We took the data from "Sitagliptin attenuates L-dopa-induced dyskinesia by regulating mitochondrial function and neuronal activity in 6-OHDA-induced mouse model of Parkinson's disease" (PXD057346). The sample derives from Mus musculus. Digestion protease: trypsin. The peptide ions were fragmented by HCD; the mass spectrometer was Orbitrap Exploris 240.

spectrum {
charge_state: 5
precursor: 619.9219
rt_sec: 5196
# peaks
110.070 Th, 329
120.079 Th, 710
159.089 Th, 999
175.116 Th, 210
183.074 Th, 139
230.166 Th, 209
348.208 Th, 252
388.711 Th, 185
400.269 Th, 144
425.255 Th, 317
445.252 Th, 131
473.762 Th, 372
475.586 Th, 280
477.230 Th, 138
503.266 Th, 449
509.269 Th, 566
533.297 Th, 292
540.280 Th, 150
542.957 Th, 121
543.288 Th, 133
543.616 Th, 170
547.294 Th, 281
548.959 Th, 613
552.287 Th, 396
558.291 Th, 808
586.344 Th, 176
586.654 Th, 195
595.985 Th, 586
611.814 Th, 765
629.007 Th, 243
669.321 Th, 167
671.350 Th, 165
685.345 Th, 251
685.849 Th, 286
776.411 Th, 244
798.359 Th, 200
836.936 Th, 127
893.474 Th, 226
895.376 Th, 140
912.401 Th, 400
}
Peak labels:
175.116 y1
425.255 y3
540.280 y4
669.321 y5
798.359 y6
912.401 y7
400.269 b2
586.344 b3
477.230 b6++
475.586 b8+++
509.269 b9+++
836.936 b10++
558.291 b10+++
893.474 b11++
595.985 b11+++
629.007 b12+++
895.376 y7-NH3
110.070 immonium H
120.079 immonium F
159.089 immonium W
230.166 tag ion
Putative peptide: [+229.1629]-GIWHN[+0.9840]DNK[+229.1629]TFLVWINEEDHLR (strong); or [+229.1629]-GIWHNDN[+0.9840]K[+229.1629]TFLVWINEEDHLR (very weak)
Too few site-determining ions to place the modification firmly.
Modified residues: a TMT 6/10/11-plex tag on the N-terminus, deamidation on N5 and a TMT 6/10/11-plex tag on K8; Chemical formula: C136[13C]8H213N35[15N]2O39; Calculated monoisotopic mass: 3094.6030 Da; Error: -9.7 ppm; Intensity explained: 57%; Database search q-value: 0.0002; From protein: Creatine kinase B-type (Ckb, Q04447); Protein positions: 216-236; Protein's organism: Mus musculus; Residues whose order the peaks leave open: G1-I2, H4-D6, N7-K8, W13-I14, H19-L20